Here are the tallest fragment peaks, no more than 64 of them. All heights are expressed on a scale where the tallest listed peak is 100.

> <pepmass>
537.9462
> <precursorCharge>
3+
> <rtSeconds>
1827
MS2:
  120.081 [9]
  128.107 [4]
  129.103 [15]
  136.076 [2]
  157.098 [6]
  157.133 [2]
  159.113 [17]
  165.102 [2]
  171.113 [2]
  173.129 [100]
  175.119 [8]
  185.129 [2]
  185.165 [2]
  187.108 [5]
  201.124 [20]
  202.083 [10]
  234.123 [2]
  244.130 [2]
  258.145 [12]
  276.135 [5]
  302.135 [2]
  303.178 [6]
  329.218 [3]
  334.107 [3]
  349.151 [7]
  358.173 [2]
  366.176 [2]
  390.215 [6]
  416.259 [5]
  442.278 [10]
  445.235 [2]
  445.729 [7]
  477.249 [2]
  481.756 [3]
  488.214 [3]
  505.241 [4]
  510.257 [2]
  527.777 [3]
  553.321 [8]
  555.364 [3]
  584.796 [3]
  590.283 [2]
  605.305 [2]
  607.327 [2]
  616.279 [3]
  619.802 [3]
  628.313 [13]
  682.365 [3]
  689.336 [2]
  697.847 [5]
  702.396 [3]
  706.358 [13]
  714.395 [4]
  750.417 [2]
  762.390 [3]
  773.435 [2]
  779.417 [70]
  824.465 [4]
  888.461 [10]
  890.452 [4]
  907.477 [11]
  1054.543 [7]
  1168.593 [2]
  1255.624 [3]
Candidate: SIGVSNFQPEHIQR
Confidence: high, 99%
Modified residues: none
Chemical formula: C70H110N22O22
Monoisotopic mass: 1610.8165 Da
Mass error: +0.2 ppm
Intensity explained: 78%
Bonds covered: 12 of 13
Measured neutral mass: 1610.817 Da
Order not fixed by the main ion series: S1-I2
Fragment ions: 120.081 F immonium | 129.103 int(GV-CO) | 157.098 int(GV) | 171.113 int(IG) | 173.129 a2 | 175.119 y1 | 201.124 b2 | 202.083 int(SN) | 244.130 int(GVS) | 258.145 b3 | 276.135 int(FQ) | 303.178 y2 | 349.151 int(SNF) | 358.173 int(GVSN) | 390.215 y6 2+ | 416.259 y3 | 445.235 y7-H2O 2+ | 445.729 y7-NH3 2+ | 477.249 int(PEHI) | 527.777 y8 2+ | 553.321 y4 | 584.796 y9 2+ | 605.305 int(PEHIQ) | 619.802 y10-NH3 2+ | 628.313 y10 2+ | 682.365 y5 | 697.847 y12-NH3 2+ | 706.358 y12 2+ | 762.390 y6-NH3 | 779.417 y6 | 890.452 y7-NH3 | 907.477 y7 | 1054.543 y8 | 1168.593 y9 | 1255.624 y10
Another precursor seems to contribute: SVDAM[Oxidation]IPIGR (2+), giving 187.108 b2 | 302.135 b3 | 442.278 y4 | 555.364 y5 | 702.396 y6 | 773.435 y7 | 888.461 y8

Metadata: The sample comes from Photorhabdus laumondii. Protease: trypsin. Analysis was carried out on Q Exactive.